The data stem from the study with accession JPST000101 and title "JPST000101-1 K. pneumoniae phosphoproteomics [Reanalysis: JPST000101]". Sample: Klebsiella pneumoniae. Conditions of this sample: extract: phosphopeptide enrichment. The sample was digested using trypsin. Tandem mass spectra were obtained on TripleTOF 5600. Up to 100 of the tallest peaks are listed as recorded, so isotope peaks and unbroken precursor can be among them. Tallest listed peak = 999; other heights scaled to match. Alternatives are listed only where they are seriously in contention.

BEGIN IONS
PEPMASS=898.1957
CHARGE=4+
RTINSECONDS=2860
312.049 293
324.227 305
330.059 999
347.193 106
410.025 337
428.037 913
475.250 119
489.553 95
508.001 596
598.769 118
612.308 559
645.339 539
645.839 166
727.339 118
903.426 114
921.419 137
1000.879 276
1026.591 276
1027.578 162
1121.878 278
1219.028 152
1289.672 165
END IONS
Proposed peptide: KVTIAELDGVKPLLITGADDDDDHHGHDHGAAEK
Confidence in the match: 60%
Alternative assignments: n/a
Fragment assignments: 347.193 = y3, 475.250 = y5, 612.308 = y6, 727.339 = y7, 921.419 = y9, 1026.591 = b10